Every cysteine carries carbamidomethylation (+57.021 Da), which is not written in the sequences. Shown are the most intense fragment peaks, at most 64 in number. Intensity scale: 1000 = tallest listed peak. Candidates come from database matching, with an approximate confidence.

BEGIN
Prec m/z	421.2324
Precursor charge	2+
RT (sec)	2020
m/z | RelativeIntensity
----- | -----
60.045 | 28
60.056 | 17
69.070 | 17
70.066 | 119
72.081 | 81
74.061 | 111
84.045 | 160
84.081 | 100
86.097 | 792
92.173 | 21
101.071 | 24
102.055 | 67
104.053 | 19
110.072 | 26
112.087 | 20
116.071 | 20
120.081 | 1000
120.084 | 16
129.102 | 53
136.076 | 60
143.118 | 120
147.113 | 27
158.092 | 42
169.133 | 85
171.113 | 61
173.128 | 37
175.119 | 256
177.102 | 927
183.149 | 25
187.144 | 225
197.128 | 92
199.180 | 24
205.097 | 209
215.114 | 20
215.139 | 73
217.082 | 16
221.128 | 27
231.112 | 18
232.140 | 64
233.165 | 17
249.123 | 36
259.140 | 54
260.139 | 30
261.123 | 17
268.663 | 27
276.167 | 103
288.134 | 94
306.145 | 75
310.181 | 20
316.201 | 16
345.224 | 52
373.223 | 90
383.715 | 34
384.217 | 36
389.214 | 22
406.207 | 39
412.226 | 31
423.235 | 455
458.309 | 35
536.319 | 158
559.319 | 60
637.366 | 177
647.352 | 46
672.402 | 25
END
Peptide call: GFTLFTR, probability 0.99
Mods: none; Chemical formula: C40H60N10O10; Mass error: +1.0 ppm; Share of listed intensity explained: 74%; Backbone bonds with an ion: 5 of 6; Protein: Exported protein (VSAL_II0512, B6ERD3); Position in protein: 50-56; Observed mass: 840.450 Da
Labelled peaks: immonium T (74.061) | immonium L/I (86.097) | immonium R-NH3 (112.087) | immonium F (120.081) | y1-NH3 (158.092) | y1 (175.119) | a2 (177.102) | int TL-CO (187.144) | int TL-H2O (197.128) | b2 (205.097) | int TL (215.139) | int FT-CO (221.128) | int FT-H2O (231.112) | int FT (249.123) | y2-NH3 (259.140) | y4++ (268.663) | y2 (276.167) | b3-H2O (288.134) | b3 (306.145) | y5-H2O++ (310.181) | y6-H2O++ (383.715) | y3-NH3 (406.207) | prec-H2O++ (412.226) | y3 (423.235) | y4 (536.319) | y5 (637.366)

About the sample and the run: The sample material stems from Aliivibrio salmonicida LFI1238. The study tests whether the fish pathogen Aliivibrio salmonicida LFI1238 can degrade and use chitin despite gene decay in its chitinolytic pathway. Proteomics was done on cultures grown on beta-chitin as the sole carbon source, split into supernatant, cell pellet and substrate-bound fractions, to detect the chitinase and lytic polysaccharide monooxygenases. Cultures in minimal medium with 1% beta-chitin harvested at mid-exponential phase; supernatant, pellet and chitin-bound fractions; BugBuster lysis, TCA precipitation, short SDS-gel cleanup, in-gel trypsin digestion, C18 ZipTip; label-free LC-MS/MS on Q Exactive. The sample: strain: LFI1238; medium: minimal medium with 1% beta-chitin as sole carbon source; time: mid-exponential phase. The peptides come from proteins digested with trypsin. Fragmentation: HCD; instrument: Q Exactive.